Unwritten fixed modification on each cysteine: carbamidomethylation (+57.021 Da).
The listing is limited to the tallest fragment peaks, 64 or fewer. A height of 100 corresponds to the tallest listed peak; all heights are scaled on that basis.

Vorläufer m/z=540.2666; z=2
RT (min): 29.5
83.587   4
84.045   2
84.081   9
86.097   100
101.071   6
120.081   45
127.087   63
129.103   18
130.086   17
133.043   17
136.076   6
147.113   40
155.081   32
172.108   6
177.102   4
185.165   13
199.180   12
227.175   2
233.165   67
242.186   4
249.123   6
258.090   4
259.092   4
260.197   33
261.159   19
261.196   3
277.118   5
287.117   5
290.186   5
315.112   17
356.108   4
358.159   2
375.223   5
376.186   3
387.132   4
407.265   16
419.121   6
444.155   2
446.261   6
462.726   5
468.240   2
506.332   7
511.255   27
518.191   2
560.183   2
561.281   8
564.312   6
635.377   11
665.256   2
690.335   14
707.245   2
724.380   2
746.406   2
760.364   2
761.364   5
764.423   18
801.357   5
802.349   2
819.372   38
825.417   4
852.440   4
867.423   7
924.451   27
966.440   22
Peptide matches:
- IFEEDADLK - almost certain
Modified residues: none
Formula: C48H74N10O18
Precursor error: +0.4 ppm
Share of listed intensity explained: 55%
Bonds covered: 8 of 8
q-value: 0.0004
Source protein: Serpin domain-containing protein (PSYICH_LOCUS9329, A0A9P0GCA1)
Peak identities:
83.587   4 [unknown]
84.045   2 [immonium E-18]
84.081   9 [immonium K-17]
86.097   100 [immonium L/I]
101.071   6 [unknown]
120.081   45 [immonium F]
127.087   63 [unknown]
129.103   18 [y1-18]
130.086   17 [y1-17]
133.043   17 [unknown]
136.076   6 [unknown]
147.113   40 [y1]
155.081   32 [unknown]
172.108   6 [unknown]
177.102   4 [unknown]
185.165   13 [unknown]
199.180   12 [unknown]
227.175   2 [unknown]
233.165   67 [a2]
242.186   4 [y2-18]
249.123   6 [int FE-28]
258.090   4 [unknown]
259.092   4 [int EE]
260.197   33 [y2]
261.159   19 [b2]
261.196   3 [unknown]
277.118   5 [int FE]
287.117   5 [unknown]
290.186   5 [unknown]
315.112   17 [unknown]
356.108   4 [unknown]
358.159   2 [unknown]
375.223   5 [y3]
376.186   3 [unknown]
387.132   4 [unknown]
407.265   16 [unknown]
419.121   6 [unknown]
444.155   2 [unknown]
446.261   6 [y4]
462.726   5 [unknown]
468.240   2 [unknown]
506.332   7 [unknown]
511.255   27 [unknown]
518.191   2 [unknown]
560.183   2 [unknown]
561.281   8 [y5]
564.312   6 [unknown]
635.377   11 [unknown]
665.256   2 [unknown]
690.335   14 [y6]
707.245   2 [unknown]
724.380   2 [unknown]
746.406   2 [unknown]
760.364   2 [unknown]
761.364   5 [unknown]
764.423   18 [unknown]
801.357   5 [y7-18]
802.349   2 [y7-17]
819.372   38 [y7]
825.417   4 [unknown]
852.440   4 [unknown]
867.423   7 [unknown]
924.451   27 [unknown]
966.440   22 [y8]

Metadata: Organism(s): Psylliodes chrysocephalus. The sample: material: whole body, adult females (pool of 4). Proteins were digested with trypsin. These are HCD spectra acquired on Q Exactive.